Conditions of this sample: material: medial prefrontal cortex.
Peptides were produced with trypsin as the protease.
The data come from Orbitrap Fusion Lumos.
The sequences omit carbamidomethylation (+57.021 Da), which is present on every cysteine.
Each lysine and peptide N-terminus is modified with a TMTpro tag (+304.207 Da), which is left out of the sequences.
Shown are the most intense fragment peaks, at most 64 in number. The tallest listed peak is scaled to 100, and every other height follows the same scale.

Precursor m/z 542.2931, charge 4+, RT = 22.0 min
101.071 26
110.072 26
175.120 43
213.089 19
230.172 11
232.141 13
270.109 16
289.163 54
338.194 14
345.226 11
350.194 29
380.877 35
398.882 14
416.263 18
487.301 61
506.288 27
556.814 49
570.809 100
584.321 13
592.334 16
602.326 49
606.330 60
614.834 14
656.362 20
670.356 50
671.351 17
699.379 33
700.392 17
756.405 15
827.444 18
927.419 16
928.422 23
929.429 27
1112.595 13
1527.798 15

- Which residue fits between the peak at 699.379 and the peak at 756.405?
  The two peaks differ by 57.026; this matches glycine (G), residue mass 57.021.

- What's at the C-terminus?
  Arginine, written R.

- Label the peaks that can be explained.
  175.120 y1 +R; 232.141 y2 +G; 345.226 y3 +L; 416.263 y4 +A; 487.301 y5 +A; 602.326 y6 +D; 699.379 y7 +P; 350.194 y7++; 756.405 y8 +G; 827.444 y9 +A; 506.288 b6++; 570.809 b7++ +E; 380.877 b7+++; 606.330 b8++ +A; 670.356 b9++ +Q; 584.321 y6-H2O; 213.089 internal-PD; 270.109 internal-GPD; 101.071 immonium Q; 110.072 immonium H

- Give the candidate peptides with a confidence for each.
  LREHGNEAQAGPDAALGR
Reliability: high

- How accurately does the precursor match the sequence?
  Taking 542.2888 as the calculated m/z, the error equals +7.9 ppm.

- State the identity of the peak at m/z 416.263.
  The identity of the m/z 416.263 peak is y4: the last 4 residues (ALGR), charge 1+.

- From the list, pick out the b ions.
  b6, b7, b8 and b9.

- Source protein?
  3'(2'),5'-bisphosphate nucleotidase 1 (Bpnt1, A0A1B0GRV0), residues 165 to 182.